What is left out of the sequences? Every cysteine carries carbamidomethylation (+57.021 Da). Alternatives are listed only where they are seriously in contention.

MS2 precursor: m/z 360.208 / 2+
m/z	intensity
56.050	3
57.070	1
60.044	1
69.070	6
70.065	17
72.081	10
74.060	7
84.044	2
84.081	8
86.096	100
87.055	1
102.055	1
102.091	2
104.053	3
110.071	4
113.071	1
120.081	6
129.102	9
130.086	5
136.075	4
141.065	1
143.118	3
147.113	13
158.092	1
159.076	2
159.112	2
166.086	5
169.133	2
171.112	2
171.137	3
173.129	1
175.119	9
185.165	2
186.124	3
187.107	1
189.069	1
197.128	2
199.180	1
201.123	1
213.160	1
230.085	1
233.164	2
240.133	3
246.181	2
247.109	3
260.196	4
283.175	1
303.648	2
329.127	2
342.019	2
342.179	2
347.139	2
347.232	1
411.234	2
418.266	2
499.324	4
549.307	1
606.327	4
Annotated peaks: 147.113 is y1, 260.196 is y2, 347.232 is y3, 418.266 is y4, 549.307 is y5, 606.327 is y6, 171.112 is b2, 129.102 is y1-H2O, 130.086 is y1-NH3, 201.123 is y4-NH3^2, 143.118 is a2, 141.065 is int. AS-H2O, 159.076 is int. AS, 189.069 is int. GM, 347.139 is int. GMAS, 60.044 is S immonium, 84.081 is K-NH3 immonium, 86.096 is L/I immonium, 104.053 is M immonium
Likeliest peptide: IGMASIK
P(correct): 99%
Modified residues: none; Theoretical neutral mass: 718.4047 Da; Intensity explained: 57%; Backbone bonds with an ion: 6 of 6; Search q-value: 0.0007; Source protein: Long-chain fatty acid transport protein 2 (SLC27A2, O14975); Taxon: Homo sapiens; Observed mass: 718.401 Da; Residues the ladder does not order: none

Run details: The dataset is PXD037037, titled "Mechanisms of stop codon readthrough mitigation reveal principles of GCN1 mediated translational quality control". Species listed for the study: Caenorhabditis elegans and Homo sapiens. Enzyme: trypsin. Instrument: Q Exactive HF; fragmentation: HCD.